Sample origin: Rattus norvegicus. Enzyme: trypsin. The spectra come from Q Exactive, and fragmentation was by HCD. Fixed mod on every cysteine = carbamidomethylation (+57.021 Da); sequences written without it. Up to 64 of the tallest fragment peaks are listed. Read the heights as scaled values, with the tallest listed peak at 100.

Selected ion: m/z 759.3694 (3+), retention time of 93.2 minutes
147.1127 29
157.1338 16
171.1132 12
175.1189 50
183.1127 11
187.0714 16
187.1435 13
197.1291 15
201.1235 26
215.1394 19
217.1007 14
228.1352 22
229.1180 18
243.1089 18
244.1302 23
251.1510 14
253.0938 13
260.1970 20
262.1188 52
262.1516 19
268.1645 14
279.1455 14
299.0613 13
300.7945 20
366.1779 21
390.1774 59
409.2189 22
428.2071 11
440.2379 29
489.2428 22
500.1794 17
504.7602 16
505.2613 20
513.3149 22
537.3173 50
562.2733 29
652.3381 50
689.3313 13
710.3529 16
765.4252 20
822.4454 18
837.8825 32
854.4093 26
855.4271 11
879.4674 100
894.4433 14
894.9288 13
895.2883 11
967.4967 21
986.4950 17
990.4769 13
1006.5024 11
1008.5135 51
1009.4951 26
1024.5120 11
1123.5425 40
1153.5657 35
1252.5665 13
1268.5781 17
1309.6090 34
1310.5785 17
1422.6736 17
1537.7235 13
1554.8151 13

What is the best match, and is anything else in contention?
FNQVLHDIGEN[+0.9840]EGGIDKFSR (99%)

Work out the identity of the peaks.
171.1132 int IG, 175.1189 y1, 187.0714 int GE, 201.1235 int DI-CO, 228.1352 int QV, 229.1180 int DI, 243.1089 int NQ, 244.1302 int DK, 251.1510 int LH, 253.0938 int HD, 262.1188 b2, 262.1516 y2, 366.1779 int LHD, 390.1774 b3, 409.2189 y3, 440.2379 y8^2, 489.2428 b4, 504.7602 y9^2, 537.3173 y4, 562.2733 y10^2, 652.3381 y5, 765.4252 y6, 822.4454 y7, 837.8825 y15^2, 854.4093 b7, 879.4674 y8, 894.4433 y16^2, 967.4967 b8, 1006.5024 b9-H2O, 1008.5135 y9, 1024.5120 b9, 1123.5425 y10, 1153.5657 b10, 1252.5665 y11, 1268.5781 b11, 1309.6090 y12, 1422.6736 y13, 1537.7235 y14

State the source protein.
1,4-alpha-glucan branching enzyme (Gbe1, A0A0G2JTB2), residues 52 to 71.

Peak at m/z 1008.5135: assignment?
The annotation at m/z 1008.5135 is y9, which stands for the last 9 residues (EGGIDKFSR), charge 1+.

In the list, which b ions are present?
b2, b3, b4, b7, b8, b9, b10 and b11.